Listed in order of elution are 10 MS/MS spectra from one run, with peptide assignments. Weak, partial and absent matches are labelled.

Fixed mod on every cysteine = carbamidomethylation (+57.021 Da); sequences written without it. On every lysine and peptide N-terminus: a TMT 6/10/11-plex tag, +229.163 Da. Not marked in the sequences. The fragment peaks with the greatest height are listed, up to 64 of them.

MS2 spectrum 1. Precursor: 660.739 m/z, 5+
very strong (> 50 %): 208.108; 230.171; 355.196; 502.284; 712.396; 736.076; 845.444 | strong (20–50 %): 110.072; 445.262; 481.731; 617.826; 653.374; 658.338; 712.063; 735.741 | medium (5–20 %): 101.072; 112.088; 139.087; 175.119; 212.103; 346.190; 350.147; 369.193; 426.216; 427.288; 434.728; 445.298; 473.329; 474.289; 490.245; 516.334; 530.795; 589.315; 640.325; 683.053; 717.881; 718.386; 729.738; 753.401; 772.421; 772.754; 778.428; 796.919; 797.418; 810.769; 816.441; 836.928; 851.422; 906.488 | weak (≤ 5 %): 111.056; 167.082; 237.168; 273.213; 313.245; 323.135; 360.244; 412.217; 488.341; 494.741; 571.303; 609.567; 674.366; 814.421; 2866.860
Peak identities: 175.119 -> y1+ +R, 653.374 -> y6+, 530.795 -> y9++ +HNR, 617.826 -> y11++ +SS, 412.217 -> y11+++, 674.366 -> y12++ +L, 717.881 -> y13++ +S, 753.401 -> y14++ +A, 796.919 -> y15++ +S, 845.444 -> y16++ +P, 683.053 -> y17+++ +K, 712.063 -> y18+++ +S, 735.741 -> y19+++ +A, 778.428 -> y20+++ +Q, 816.441 -> y21+++ +N, 445.262 -> b3+ +ASG, 502.284 -> b4+ +G, 589.315 -> b5+ +S, 906.488 -> y8-NH3+, 836.928 -> y16-NH3++, 571.303 -> b5-H2O+, 658.338 -> b6-H3PO4+, 273.213 -> a1+, 360.244 -> a2+, 474.289 -> a4+, 212.103 -> int(PN), 427.288 -> int(SK-H2O), 445.298 -> int(SK), 516.334 -> int(ASK), 101.072 -> imm(Q), 110.072 -> imm(H), 112.088 -> imm(R-NH3), 230.171 -> cleaved tag, 712.396 -> y18+++ iso1, 718.386 -> y13++ iso1, 736.076 -> y19+++ iso1, 797.418 -> y15++ iso1
Potential peptides:
- ASGGSS[+79.9663]PNQASKPSASLSSHNRPPVQGR (prob. 95%)
Formula: C128[13C]8H226N43[15N]2O48P
Theoretical neutral mass: 3298.6574 Da

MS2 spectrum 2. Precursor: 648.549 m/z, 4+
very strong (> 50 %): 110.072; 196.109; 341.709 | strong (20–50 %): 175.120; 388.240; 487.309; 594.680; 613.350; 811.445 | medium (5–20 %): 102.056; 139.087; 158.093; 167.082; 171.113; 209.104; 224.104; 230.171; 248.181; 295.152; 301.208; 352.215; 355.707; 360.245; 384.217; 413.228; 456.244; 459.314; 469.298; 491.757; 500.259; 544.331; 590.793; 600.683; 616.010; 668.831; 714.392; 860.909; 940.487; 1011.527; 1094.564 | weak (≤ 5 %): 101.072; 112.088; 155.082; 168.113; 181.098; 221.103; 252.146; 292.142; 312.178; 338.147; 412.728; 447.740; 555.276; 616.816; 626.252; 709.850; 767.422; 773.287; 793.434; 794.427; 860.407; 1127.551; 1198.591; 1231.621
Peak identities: 175.120 -> y1+ +R, 312.178 -> y2+ +H, 413.228 -> y3+ +T, 500.259 -> y4+ +S, 613.350 -> y5+ +L, 714.392 -> y6+ +T, 811.445 -> y7+ +P, 940.487 -> y8+ +E, 1011.527 -> y9+ +A, 301.208 -> b1+ +A, 388.240 -> b2+ +S, 487.309 -> b3+ +V, 544.331 -> b4+ +G, 158.093 -> y1-NH3+, 295.152 -> y2-NH3+, 793.434 -> y7-H2O+, 1094.564 -> y10-CH4SO+, 1231.621 -> y11-CH4SO+, 469.298 -> b3-H2O+, 767.422 -> b7-H3PO4+, 1127.551 -> b11-H3PO4+, 1198.591 -> b12-H3PO4+, 360.245 -> a2+, 459.314 -> a3+, 155.082 -> int(PG), 209.104 -> int(AH), 338.147 -> int(EAH), 102.056 -> imm(E), 110.072 -> imm(H), 112.088 -> imm(R-NH3), 230.171 -> cleaved tag
Potential peptides:
- ASVGS[+79.9663]PGGSSEAHM[+15.9949]AEPTLSTHR (prob. 99%)
Formula: C100[13C]4H169N31[15N]O41PS
Theoretical neutral mass: 2590.1686 Da

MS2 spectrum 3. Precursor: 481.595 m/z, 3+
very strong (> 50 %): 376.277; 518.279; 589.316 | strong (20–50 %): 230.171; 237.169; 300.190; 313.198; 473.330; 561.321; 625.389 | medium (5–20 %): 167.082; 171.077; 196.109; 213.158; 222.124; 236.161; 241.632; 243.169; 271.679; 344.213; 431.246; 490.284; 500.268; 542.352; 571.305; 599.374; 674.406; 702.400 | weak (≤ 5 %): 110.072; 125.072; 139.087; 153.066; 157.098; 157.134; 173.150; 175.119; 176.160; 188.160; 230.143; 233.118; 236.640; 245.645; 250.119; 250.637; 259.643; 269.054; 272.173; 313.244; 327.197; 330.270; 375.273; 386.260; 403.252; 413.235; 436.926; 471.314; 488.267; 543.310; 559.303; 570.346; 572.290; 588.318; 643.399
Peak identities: 376.277 -> y1+ +K, 473.330 -> y2+ +P, 237.169 -> y2++, 344.213 -> b1+ +N, 431.246 -> b2+ +S, 518.279 -> b3+ +S, 589.316 -> b4+ +A, 702.400 -> b5+ +I, 542.352 -> y3-H3PO4+, 271.679 -> y3-H3PO4++, 643.399 -> y4-H3PO4+, 413.235 -> b2-H2O+, 500.268 -> b3-H2O+, 571.305 -> b4-H2O+, 572.290 -> b4-NH3+, 403.252 -> a2+, 490.284 -> a3+, 561.321 -> a4+, 674.406 -> a5+, 269.054 -> int(TS[+79.9663]), 230.171 -> cleaved tag
Potential peptides:
- NSSAITS[+79.9663]PK (prob. 98%)
Formula: C53[13C]8H106N13[15N]2O22P
Theoretical neutral mass: 1441.7584 Da

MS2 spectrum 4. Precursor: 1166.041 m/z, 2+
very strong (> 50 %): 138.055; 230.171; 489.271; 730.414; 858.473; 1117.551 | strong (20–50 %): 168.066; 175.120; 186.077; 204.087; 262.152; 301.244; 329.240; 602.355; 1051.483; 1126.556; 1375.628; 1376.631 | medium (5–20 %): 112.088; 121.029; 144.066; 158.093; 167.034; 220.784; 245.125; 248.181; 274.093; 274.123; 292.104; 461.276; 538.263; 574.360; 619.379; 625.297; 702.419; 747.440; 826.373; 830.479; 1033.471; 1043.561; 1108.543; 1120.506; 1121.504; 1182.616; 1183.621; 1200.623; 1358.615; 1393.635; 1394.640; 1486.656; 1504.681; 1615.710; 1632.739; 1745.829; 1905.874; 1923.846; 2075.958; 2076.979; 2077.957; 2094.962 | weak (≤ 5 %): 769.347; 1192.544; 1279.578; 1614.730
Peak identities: 175.120 -> y1+ +R, 262.152 -> y2+ +S, 538.263 -> y4+ +FE, 625.297 -> y5+ +S, 769.347 -> y7+ +GS, 826.373 -> y8+ +G, 1051.483 -> y10+ +PQ, 329.240 -> b1+ +V, 489.271 -> b2+ +C, 602.355 -> b3+ +L, 730.414 -> b4+ +Q, 858.473 -> b5+ +Q, 158.093 -> y1-NH3+, 245.125 -> y2-NH3+, 1033.471 -> y10-H2O+, 1120.506 -> y11-H3PO4+, 1375.628 -> y14-H3PO4+, 1182.616 -> b9-H3PO4+, 1923.846 -> b16-NH3+, 301.244 -> a1+, 461.276 -> a2+, 574.360 -> a3+, 702.419 -> a4+, 830.479 -> a5+, 274.123 -> int(CL), 112.088 -> imm(R-NH3), 230.171 -> cleaved tag, 1121.504 -> y11-H3PO4+ iso1
Potential peptides:
- VCLQQPSAS[+79.9663]PQGGSSFESR (prob. 95%)
Formula: C91[13C]4H153N27[15N]O36PS
Theoretical neutral mass: 2330.0565 Da

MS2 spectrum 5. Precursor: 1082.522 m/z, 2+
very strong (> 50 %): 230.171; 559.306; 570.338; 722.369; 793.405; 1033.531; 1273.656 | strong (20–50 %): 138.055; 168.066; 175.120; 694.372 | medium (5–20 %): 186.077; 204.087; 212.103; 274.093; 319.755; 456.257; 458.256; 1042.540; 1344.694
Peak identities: 175.120 -> y1+ +R, 570.338 -> y5+, 458.256 -> b2+ +NN, 559.306 -> b3+ +T, 722.369 -> b4+ +Y, 793.405 -> b5+ +A, 456.257 -> y4-NH3+, 1273.656 -> y12-H3PO4+, 1344.694 -> y13-H3PO4+, 694.372 -> a4+, 1033.531 -> precursor-H3PO4++, 212.103 -> int(PN), 230.171 -> cleaved tag
Potential peptides:
- NNTYAPTATSYT[+79.9663]PNLAR (prob. 55%)
- NNTYAPTATS[+79.9663]YTPNLAR (prob. 15%)
- NNTYAPTAT[+79.9663]SYTPNLAR (prob. 10%)
- NNTYAPT[+79.9663]ATSYTPNLAR (prob. 10%)

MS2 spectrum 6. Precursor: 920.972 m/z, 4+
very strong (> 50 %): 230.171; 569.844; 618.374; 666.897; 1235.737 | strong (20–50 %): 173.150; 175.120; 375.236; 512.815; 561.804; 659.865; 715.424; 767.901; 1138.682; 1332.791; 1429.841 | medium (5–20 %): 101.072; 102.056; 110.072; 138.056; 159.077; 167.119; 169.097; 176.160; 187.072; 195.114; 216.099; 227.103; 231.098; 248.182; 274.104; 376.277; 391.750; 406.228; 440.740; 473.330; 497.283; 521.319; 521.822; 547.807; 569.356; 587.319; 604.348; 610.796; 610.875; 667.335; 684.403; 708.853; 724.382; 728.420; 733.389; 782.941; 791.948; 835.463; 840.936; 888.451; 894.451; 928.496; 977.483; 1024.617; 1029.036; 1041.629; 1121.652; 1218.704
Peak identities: 175.120 -> y1+ +R, 375.236 -> y3+ +LS, 587.319 -> y5+ +PD, 1041.629 -> y7+ +PK, 521.319 -> y7++, 1138.682 -> y8+ +P, 569.844 -> y8++, 1235.737 -> y9+ +P, 618.374 -> y9++, 1332.791 -> y10+ +P, 666.897 -> y10++, 1429.841 -> y11+ +P, 715.424 -> y11++, 406.228 -> b3++ +S[+79.9663]KG, 610.796 -> b6++ +S[+79.9663]LE, 667.335 -> b7++ +I, 1121.652 -> y8-NH3+, 1218.704 -> y9-NH3+, 440.740 -> b4-H3PO4++, 497.283 -> b5-H3PO4++, 561.804 -> b6-H3PO4++, 708.853 -> b8-H2O++, 733.389 -> b9-H3PO4++, 840.936 -> b11-H3PO4++, 977.483 -> b14-H3PO4++, 159.077 -> int(SA), 167.119 -> int(PP-CO), 187.072 -> int(AD), 195.114 -> int(PP), 216.099 -> int(SQ), 227.103 -> int(EP), 231.098 -> int(TE), 274.104 -> int(SAD), 101.072 -> imm(Q), 102.056 -> imm(E), 230.171 -> cleaved tag, 521.822 -> y7++ iso1
Potential peptides:
- S[+79.9663]KGS[+79.9663]LEITESQSADAEPPPPPKPDLSR (prob. 99%)
Formula: C145[13C]12H259N36[15N]3O57P2
Theoretical neutral mass: 3679.8356 Da

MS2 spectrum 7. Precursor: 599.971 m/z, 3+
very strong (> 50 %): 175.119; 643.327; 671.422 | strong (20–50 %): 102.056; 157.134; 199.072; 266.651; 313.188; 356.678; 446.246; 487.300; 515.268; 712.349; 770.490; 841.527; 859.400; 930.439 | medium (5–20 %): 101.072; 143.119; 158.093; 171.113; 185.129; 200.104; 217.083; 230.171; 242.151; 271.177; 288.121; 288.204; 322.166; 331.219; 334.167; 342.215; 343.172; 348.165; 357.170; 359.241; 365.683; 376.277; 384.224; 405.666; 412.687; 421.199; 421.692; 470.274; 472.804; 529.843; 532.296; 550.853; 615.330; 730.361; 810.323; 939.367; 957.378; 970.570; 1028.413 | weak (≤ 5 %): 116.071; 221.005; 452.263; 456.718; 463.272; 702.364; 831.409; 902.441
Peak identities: 175.119 -> y1+ +R, 288.204 -> y2+ +I, 359.241 -> y3+ +A, 487.300 -> y4+ +Q, 671.422 -> y6+ +AI, 770.490 -> y7+ +V, 841.527 -> y8+ +A, 970.570 -> y9+ +E, 331.219 -> b1+ +T, 446.246 -> b2+ +D, 957.378 -> b6+, 1028.413 -> b7+ +A, 158.093 -> y1-NH3+, 271.177 -> y2-NH3+, 342.215 -> y3-NH3+, 470.274 -> y4-NH3+, 515.268 -> b3-H3PO4+, 643.327 -> b4-H3PO4+, 730.361 -> b5-H3PO4+, 810.323 -> b5-H2O+, 859.400 -> b6-H3PO4+, 939.367 -> b6-H2O+, 930.439 -> b7-H3PO4+, 143.119 -> int(AV-CO), 157.134 -> int(AI-CO), 171.113 -> int(AV), 185.129 -> int(AI), 199.072 -> int(SE-H2O), 200.104 -> int(QA), 217.083 -> int(SE), 242.151 -> int(IQ), 288.121 -> int(SEA), 313.188 -> int(AIQ), 384.224 -> int(AIQA), 101.072 -> imm(Q), 102.056 -> imm(E), 230.171 -> cleaved tag
Potential peptides:
- TDS[+79.9663]QSEAVAIQAIR (prob. 99%)
Formula: C69[13C]4H126N20[15N]O29P
Theoretical neutral mass: 1796.8872 Da

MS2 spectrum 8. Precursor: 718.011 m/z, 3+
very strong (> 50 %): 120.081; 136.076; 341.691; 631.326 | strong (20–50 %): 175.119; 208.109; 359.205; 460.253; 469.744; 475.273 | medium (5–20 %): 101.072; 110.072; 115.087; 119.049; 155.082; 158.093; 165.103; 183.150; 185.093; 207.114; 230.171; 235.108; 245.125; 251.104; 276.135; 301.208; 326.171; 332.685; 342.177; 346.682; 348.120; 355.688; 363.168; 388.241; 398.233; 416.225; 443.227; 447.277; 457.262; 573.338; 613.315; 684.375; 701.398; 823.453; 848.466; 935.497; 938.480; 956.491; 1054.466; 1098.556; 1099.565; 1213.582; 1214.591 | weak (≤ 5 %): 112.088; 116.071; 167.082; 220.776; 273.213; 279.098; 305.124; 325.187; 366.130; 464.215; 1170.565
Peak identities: 175.119 -> y1+ +R, 359.205 -> y3+ +PS, 460.253 -> y4+ +T, 573.338 -> y5+ +L, 701.398 -> y6+ +Q, 848.466 -> y7+ +F, 935.497 -> y8+ +S, 1098.556 -> y9+ +Y, 1213.582 -> y10+ +D, 301.208 -> b1+ +A, 388.241 -> b2+ +S, 475.273 -> b3+ +S, 1054.466 -> b8+, 158.093 -> y1-NH3+, 245.125 -> y2-NH3+, 342.177 -> y3-NH3+, 443.227 -> y4-NH3+, 684.375 -> y6-NH3+, 416.225 -> y7-NH3++, 457.262 -> b3-H2O+, 631.326 -> b5-H3PO4+, 956.491 -> b8-H3PO4+, 273.213 -> a1+, 447.277 -> a3+, 167.082 -> int(PS-H2O), 185.093 -> int(PS), 207.114 -> int(SF-CO), 235.108 -> int(SF), 251.104 -> int(YS), 276.135 -> int(FQ), 279.098 -> int(DY), 326.171 -> int(PLD), 348.120 -> int(DYS-H2O), 363.168 -> int(SFQ), 366.130 -> int(DYS), 101.072 -> imm(Q), 112.088 -> imm(R-NH3), 120.081 -> imm(F), 136.076 -> imm(Y), 230.171 -> cleaved tag
Potential peptides:
- ASSSS[+79.9663]PLDYSFQLTPSR (prob. 70%)
- ASSS[+79.9663]SPLDYSFQLTPSR (prob. 25%)

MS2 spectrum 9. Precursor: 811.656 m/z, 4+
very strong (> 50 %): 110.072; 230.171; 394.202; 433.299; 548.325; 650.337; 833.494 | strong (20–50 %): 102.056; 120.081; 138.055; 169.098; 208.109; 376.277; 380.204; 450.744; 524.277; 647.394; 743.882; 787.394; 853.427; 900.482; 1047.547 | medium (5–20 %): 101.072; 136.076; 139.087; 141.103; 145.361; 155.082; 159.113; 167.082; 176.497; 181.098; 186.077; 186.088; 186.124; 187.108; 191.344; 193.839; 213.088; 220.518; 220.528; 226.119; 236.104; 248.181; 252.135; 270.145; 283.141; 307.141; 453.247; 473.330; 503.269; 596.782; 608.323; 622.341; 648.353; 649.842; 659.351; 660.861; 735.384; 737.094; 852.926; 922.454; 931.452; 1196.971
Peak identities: 376.277 -> y1+ +K, 433.299 -> y2+ +G, 548.325 -> y3+ +D, 647.394 -> y4+ +V, 833.494 -> y6+ +SV, 503.269 -> b3+ +DAS, 650.337 -> b4+ +F, 787.394 -> b5+ +H, 394.202 -> b5++, 900.482 -> b6+ +I, 450.744 -> b6++, 1047.547 -> b7+ +F, 524.277 -> b7++, 608.323 -> b9++ +PA, 649.842 -> b10-H3PO4++, 743.882 -> b12-H3PO4++, 622.341 -> a4+, 141.103 -> int(PA-CO), 159.113 -> int(VS-CO), 169.098 -> int(PA), 186.088 -> int(AN), 187.108 -> int(VS), 453.247 -> int(PAANV), 102.056 -> imm(E), 110.072 -> imm(H), 120.081 -> imm(F), 230.171 -> cleaved tag
Potential peptides:
- DASFHIFPAT[+79.9663]STAESSPAANVSVVDGK (prob. 40%)
- DASFHIFPATSTAESS[+79.9663]PAANVSVVDGK (prob. 25%)
- DASFHIFPATS[+79.9663]TAESSPAANVSVVDGK (prob. 15%)
- DASFHIFPATST[+79.9663]AESSPAANVSVVDGK (prob. 10%)

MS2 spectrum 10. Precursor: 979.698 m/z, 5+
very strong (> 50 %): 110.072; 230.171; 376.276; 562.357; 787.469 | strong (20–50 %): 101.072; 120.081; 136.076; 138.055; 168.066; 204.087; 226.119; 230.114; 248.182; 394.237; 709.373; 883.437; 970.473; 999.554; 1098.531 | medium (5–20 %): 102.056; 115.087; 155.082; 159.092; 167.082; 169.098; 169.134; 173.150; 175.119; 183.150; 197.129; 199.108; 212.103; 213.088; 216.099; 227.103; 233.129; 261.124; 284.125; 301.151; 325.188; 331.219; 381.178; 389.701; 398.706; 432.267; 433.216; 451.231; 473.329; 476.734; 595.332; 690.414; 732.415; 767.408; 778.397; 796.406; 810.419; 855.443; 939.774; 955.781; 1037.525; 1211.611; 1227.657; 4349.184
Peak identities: 376.276 -> y1+ +K, 562.357 -> y2+ +W, 690.414 -> y3+ +Q, 787.469 -> y4+ +P, 394.237 -> y4++, 999.554 -> y6+ +PD, 1227.657 -> y8+ +DL, 331.219 -> b1+ +T, 432.267 -> b2+ +T, 595.332 -> b3+ +Y, 709.373 -> b4+ +N, 796.406 -> b5+ +S, 883.437 -> b6+ +S, 970.473 -> b7+ +S, 1098.531 -> b8+ +Q, 1211.611 -> b9+ +I, 778.397 -> b5-H2O+, 855.443 -> a6+, 212.103 -> int(TQ-H2O), 213.088 -> int(PD), 216.099 -> int(SQ), 226.119 -> int(PQ), 230.114 -> int(TQ), 233.129 -> int(PY-CO), 261.124 -> int(PY), 301.151 -> int(TQA), 451.231 -> int(HELA), 101.072 -> imm(Q), 102.056 -> imm(E), 110.072 -> imm(H), 136.076 -> imm(Y), 159.092 -> imm(W), 230.171 -> cleaved tag
Potential peptides:
- TTYNSSSQITQAT[+79.9663]PYATTQILHSNSIHELAVDLPDPQWK (prob. 25%)
- TTYNSSSQITQATPYATTQILHSNS[+79.9663]IHELAVDLPDPQWK (prob. 20%)
- TTYNSSSQITQATPYATTQILHS[+79.9663]NSIHELAVDLPDPQWK (prob. 20%)
- TTYNSSSQITQATPYAT[+79.9663]TQILHSNSIHELAVDLPDPQWK (prob. 10%)

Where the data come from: The origin of the sample is Mus musculus. Conditions of this sample: method: TMT labelled, phosphopeptide enrichment, LC-MS/MS. The peptides result from digestion with trypsin. Method used for fragmentation: HCD.